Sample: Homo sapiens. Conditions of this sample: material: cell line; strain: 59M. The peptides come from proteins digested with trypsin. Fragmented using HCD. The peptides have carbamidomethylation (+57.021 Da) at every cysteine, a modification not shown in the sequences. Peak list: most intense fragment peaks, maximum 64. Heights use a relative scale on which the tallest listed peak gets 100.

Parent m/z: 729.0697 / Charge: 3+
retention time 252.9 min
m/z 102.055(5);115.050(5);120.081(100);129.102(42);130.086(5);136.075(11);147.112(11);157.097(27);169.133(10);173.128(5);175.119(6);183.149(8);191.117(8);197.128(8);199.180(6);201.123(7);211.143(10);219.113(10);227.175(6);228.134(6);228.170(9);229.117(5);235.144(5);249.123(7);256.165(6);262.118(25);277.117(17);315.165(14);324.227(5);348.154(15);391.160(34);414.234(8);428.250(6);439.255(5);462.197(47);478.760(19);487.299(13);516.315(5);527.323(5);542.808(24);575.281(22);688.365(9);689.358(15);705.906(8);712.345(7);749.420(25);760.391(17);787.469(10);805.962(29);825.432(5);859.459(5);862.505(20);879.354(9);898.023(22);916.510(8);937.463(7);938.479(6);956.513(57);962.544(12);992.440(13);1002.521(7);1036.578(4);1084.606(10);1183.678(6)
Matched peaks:
- Imm-E, 102.055
- b1, 115.050
- Imm-F, 120.081
- PV-CO internal, 169.133
- LS-CO internal, 173.128
- y1, 175.119
- PV internal, 197.128
- LL-CO internal, 199.180
- LS internal, 201.123
- LL internal, 227.175
- NI internal, 228.134
- VK internal, 228.170
- DI internal, 229.117
- FE-CO internal, 249.123
- b2, 262.118
- FE internal, 277.117
- LSN internal, 315.165
- FEA internal, 348.154
- b3, 391.160
- SNIV internal, 414.234
- LLSN internal, 428.250
- b4, 462.197
- y9 2+, 478.760
- y4, 487.299
- y10 2+, 542.808
- b5, 575.281
- b6, 688.365
- y6, 689.358
- y13 2+, 705.906
- y14 2+, 749.420
- y7, 760.391
- y15 2+, 805.962
- y8, 859.459
- y16 2+, 862.505
- y17 2+, 898.023
- y9, 956.513
- y18 2+, 962.544
- b9, 1002.521
- y10, 1084.606
- y11, 1183.678
Plausible peptides:
  [+43.0058]-AFEALLSNIVKPVASDIQAR [very high, 99%]
Precursor error: -1.4 ppm
Backbone bonds with an ion: 15 of 19
Organism: Homo sapiens
Precursor neutral mass: 2184.187 Da
Residues the ladder does not order: N8-I9, S15-D16, I17-A19